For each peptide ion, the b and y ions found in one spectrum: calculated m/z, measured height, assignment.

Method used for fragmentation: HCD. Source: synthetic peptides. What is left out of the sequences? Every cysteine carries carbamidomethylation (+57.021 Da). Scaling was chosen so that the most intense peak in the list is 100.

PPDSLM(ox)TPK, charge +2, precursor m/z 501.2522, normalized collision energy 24
(452.726, 100) = y8++
(904.444, 63) = y8+
(492.249, 48) = y4+
(244.166, 19) = y2+
(807.392, 16) = y7+
(758.339, 12) = b7+
(692.365, 9) = y6+
(310.140, 5) = b3+
(345.213, 4) = y3+
(195.113, 2) = b2+
(605.333, 2) = y5+
(657.291, 1) = b6+
(397.172, 1) = b4+
(147.113, 1) = y1+

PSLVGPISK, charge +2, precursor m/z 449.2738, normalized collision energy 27
(800.488, 100) = y8+
(501.303, 63) = y5+
(713.456, 61) = y7+
(600.372, 53) = y6+
(185.092, 41) = b2+
(298.176, 32) = b3+
(147.113, 23) = y1+
(234.145, 22) = y2+
(397.245, 14) = b4+
(444.282, 8) = y4+

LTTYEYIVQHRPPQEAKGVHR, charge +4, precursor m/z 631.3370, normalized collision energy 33
(770.416, 100) = y13++
(819.950, 74) = y14++
(706.387, 53) = y12++
(682.033, 42) = y17+++
(639.018, 39) = y16+++
(736.387, 38) = y18+++
(876.492, 35) = y15++
(770.070, 33) = y19+++
(958.024, 31) = y16++
(1022.545, 24) = y17++
(559.807, 23) = y10++
(803.752, 21) = y20+++
(215.139, 20) = b2+
(546.969, 20) = y14+++
(637.857, 20) = y11++
(175.119, 20) = y1+
(1104.077, 14) = y18++
(1118.607, 12) = y10+
(584.664, 9) = y15+++
(513.947, 7) = y13+++
(468.268, 7) = y4+
(667.400, 6) = y6+
(511.281, 5) = y9++

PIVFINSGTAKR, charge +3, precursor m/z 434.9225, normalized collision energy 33
(733.395, 100) = y7+
(619.352, 56) = y6+
(211.144, 55) = b2+
(175.119, 52) = y1+
(846.479, 45) = y8+
(532.320, 40) = y5+
(457.281, 37) = b4+
(310.213, 34) = b3+
(993.548, 20) = y9+
(497.277, 19) = y9++
(475.299, 17) = y4+
(367.201, 15) = y7++
(374.251, 14) = y3+
(423.743, 14) = y8++
(570.365, 12) = b5+
(546.812, 10) = y10++
(310.180, 7) = y6++
(303.214, 6) = y2+
(828.461, 6) = b8+
(266.664, 5) = y5++
(238.153, 3) = y4++
(1092.616, 2) = y10+
(771.440, 2) = b7+

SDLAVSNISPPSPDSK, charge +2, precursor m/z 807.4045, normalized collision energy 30
(727.362, 100) = y7+
(814.394, 48) = y8+
(316.150, 37) = b3+
(1128.553, 37) = y11+
(387.187, 36) = b4+
(446.225, 23) = y4+
(630.309, 12) = y6+
(486.256, 11) = b5+
(1227.622, 10) = y12+
(1041.521, 10) = y10+
(927.478, 8) = y9+
(234.145, 8) = y2+
(800.415, 6) = b8+
(533.257, 4) = y5+
(203.066, 4) = b2+
(573.288, 4) = b6+
(687.331, 3) = b7+
(1298.659, 3) = y13+
(887.447, 2) = b9+
(147.113, 1) = y1+
(349.172, 1) = y3+